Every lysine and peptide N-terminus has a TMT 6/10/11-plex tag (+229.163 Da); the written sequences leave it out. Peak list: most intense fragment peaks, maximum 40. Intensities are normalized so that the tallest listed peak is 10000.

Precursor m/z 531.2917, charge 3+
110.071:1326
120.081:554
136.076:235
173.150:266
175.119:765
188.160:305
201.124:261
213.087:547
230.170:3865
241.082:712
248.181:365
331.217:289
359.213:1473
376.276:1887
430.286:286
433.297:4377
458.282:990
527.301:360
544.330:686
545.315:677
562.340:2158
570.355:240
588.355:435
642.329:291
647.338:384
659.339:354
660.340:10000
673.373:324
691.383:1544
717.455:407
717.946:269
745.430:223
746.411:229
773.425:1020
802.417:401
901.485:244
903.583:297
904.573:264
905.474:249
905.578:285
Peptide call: EVSDLQEEGK
Posterior probability: 0.99
Modifications: only the fixed ones | Chemical formula: C62[13C]8H116N14[15N]2O25 | Monoisotopic mass: 1590.8507 Da | Intensity explained: 78% | Bonds covered: 9 of 9 | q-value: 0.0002 | Organism: Homo sapiens | Observed mass: 1590.853 Da
Assigned peaks:
110.071:1326 <?>
120.081:554 <?>
136.076:235 <?>
173.150:266 <?>
175.119:765 <?>
188.160:305 <?>
201.124:261 <?>
213.087:547 <?>
230.170:3865 <whole tag>
241.082:712 <?>
248.181:365 <?>
331.217:289 <a1>
359.213:1473 <b1>
376.276:1887 <y1>
430.286:286 <a2>
433.297:4377 <y2>
458.282:990 <b2>
527.301:360 <b3-H2O>
544.330:686 <y3-H2O>
545.315:677 <b3>
562.340:2158 <y3>
570.355:240 <?>
588.355:435 <?>
642.329:291 <b4-H2O>
647.338:384 <?>
659.339:354 <?>
660.340:10000 <b4>
673.373:324 <y4-H2O>
691.383:1544 <y4>
717.455:407 <?>
717.946:269 <?>
745.430:223 <a5>
746.411:229 <?>
773.425:1020 <b5>
802.417:401 <y5-NH3>
901.485:244 <b6>
903.583:297 <?>
904.573:264 <?>
905.474:249 <?>
905.578:285 <?>

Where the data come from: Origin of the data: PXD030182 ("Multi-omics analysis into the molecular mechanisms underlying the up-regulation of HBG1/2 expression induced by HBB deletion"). Source species: Homo sapiens. Experimental condition: strain: HUDEP2; material: cells; mixed conditions: wild type and HBB knockout. Proteins were digested with trypsin. Mass spectrometer: LTQ Orbitrap. Fragmentation method: HCD.